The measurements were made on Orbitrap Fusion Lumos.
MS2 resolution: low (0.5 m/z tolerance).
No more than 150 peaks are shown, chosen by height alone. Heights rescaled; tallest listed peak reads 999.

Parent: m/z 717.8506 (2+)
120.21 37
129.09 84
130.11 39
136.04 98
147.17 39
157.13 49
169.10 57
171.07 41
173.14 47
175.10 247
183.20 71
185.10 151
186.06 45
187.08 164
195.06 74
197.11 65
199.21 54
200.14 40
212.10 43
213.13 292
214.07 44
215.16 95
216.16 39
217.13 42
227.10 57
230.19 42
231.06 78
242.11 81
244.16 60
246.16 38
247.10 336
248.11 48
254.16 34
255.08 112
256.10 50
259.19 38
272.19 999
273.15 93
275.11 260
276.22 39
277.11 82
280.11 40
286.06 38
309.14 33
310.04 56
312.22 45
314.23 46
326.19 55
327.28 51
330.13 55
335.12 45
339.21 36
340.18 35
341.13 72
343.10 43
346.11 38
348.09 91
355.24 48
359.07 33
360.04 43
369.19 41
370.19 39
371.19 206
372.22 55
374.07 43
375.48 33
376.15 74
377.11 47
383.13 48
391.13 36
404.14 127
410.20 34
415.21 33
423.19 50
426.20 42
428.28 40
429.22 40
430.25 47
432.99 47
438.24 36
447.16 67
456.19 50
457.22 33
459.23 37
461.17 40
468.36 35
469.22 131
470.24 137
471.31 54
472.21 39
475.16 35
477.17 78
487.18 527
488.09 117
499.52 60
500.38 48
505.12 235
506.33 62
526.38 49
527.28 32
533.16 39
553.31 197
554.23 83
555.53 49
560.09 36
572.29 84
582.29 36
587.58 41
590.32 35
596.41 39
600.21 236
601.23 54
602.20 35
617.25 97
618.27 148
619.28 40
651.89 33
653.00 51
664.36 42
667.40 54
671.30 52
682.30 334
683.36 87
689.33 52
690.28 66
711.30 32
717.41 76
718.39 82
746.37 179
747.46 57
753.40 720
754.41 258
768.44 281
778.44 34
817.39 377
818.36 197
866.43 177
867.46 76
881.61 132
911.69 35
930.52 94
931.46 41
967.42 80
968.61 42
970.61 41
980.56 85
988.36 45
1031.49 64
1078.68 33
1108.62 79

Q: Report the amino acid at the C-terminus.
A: Arginine (R)

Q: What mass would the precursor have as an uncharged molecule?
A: Result 1433.687 Da; calc: (m/z − 1.00728) × 2.

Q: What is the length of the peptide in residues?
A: It has 12 residues.

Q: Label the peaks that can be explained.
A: 175.10 y1, 272.19 y2, 371.19 y3, 470.24 y4, 617.25 y5, 746.37 y6, 817.39 y7, 930.52 y8, 1031.49 y9, 275.11 b2, 404.14 b3, 505.12 b4, 618.27 b5, 689.33 b6, 818.36 b7, 157.13 y1-H2O, 254.16 y2-H2O, 255.08 y2-NH3, 487.18 b4-H2O, 600.21 b5-H2O, 671.30 b6-H2O, 247.10 a2, 376.15 a3, 477.17 a4, 136.04 Imm-Y, 372.22 y3 13C, 471.31 y4 13C, 619.28 b5 13C, 747.46 y6 13C, 931.46 y8 13C

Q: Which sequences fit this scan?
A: [Ammonia-loss]-QYETLAEM[Oxidation]VVPR (prob. 99%)

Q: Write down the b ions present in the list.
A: b2, b3, b4, b5, b6 and b7.

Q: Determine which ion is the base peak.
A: You are looking at y2 at m/z 272.19, which corresponds to the last 2 residues (PR), charge 1+.

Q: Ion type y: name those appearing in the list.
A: y1, y2, y3, y4, y5, y6, y7, y8 and y9.

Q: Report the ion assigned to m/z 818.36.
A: m/z 818.36 corresponds to b7, i.e. the first 7 residues (QYETLAE), charge 1+.